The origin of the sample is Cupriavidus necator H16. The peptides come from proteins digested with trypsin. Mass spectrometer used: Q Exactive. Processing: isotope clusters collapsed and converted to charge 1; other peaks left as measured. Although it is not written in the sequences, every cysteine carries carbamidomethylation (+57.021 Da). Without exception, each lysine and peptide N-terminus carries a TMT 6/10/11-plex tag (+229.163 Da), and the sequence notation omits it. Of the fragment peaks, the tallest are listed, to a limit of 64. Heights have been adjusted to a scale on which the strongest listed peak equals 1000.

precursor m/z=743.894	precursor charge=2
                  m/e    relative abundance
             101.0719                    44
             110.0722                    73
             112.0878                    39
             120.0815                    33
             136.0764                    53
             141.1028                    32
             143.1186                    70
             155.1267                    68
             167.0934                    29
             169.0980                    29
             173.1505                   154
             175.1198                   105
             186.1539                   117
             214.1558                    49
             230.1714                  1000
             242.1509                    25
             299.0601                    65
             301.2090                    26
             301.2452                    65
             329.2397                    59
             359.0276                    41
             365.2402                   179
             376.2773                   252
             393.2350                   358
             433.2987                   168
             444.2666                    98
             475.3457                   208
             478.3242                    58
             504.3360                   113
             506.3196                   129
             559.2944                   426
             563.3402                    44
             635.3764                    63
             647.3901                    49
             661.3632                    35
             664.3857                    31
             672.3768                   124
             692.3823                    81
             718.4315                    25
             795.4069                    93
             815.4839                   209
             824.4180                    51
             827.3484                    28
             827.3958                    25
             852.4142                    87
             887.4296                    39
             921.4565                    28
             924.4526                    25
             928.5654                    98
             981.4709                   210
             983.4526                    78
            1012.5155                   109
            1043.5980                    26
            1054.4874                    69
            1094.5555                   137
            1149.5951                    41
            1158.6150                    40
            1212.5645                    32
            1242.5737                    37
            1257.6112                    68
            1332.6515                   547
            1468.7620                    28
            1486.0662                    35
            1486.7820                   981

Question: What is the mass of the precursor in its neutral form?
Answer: Taking the proton mass 1.00728 off the m/z and then multiplying by 2 gives 1485.773 Da.

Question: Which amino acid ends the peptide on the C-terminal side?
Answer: The residue is lysine (K).

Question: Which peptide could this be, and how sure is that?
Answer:
  YIGECMAGK (99%)

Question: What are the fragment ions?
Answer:
immonium Y 136.0764
whole tag 230.1714
a1 365.2402
y1 376.2773
b1 393.2350
y2 433.2987
a2 478.3242
y3 504.3360
b2 506.3196
b3 563.3402
y4 635.3764
a4 664.3857
b4 692.3823
y5 795.4069
a5 824.4180
b5 852.4142
y6 924.4526
y7 981.4709
b6 983.4526
b7 1054.4874
y8 1094.5555
p 1486.7820

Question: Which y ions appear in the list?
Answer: y1, y2, y3, y4, y5, y6, y7 and y8.

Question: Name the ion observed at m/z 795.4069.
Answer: m/z 795.4069 represents y5, namely the last 5 residues (CMAGK), charge 1+.

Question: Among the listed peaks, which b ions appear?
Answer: b1, b2, b3, b4, b5, b6 and b7.

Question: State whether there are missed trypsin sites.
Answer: Zero.